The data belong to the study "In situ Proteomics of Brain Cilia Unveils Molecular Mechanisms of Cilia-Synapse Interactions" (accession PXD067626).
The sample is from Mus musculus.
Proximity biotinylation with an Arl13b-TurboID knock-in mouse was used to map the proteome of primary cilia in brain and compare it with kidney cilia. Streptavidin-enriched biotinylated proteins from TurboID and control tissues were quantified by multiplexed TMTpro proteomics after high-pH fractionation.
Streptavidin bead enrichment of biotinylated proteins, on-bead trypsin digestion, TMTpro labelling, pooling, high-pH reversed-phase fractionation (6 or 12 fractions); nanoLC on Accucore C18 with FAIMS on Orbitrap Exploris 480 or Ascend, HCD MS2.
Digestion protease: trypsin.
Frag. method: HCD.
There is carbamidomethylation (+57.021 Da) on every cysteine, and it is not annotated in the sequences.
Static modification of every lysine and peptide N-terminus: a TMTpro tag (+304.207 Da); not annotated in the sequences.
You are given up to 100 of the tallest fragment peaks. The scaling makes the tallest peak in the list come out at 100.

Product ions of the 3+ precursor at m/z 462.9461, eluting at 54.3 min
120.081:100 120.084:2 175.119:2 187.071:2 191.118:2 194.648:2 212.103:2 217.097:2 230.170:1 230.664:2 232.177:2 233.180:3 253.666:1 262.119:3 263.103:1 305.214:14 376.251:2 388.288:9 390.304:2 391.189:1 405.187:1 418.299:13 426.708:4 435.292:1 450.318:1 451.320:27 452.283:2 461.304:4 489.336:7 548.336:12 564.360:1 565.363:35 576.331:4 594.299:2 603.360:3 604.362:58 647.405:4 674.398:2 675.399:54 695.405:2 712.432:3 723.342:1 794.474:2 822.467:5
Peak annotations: 451.320 -> y1+ +K; 565.363 -> y2+ +N; 712.432 -> y3+ +F; 418.299 -> b1+ +L; 489.336 -> b2+ +A; 604.362 -> b3+ +D; 675.399 -> b4+ +A; 822.467 -> b5+ +F; 548.336 -> y2-NH3+; 695.405 -> y3-NH3+; 390.304 -> a1+; 647.405 -> a4+; 794.474 -> a5+; 187.071 -> int. AD; 262.119 -> int. FN; 120.081 -> immonium F; 305.214 -> cleaved tag
Candidate: LADAFNK (confidence 99%)
Modifications: only the fixed ones | Formula: C51[13C]14H105N11[15N]4O17 | Mass error: +0.1 ppm | Explained intensity: 85% | Bond coverage: 6 of 6 | Protein match: Exportin-4 (Xpo4, Q9ESJ0) | Order not fixed by the main ion series: none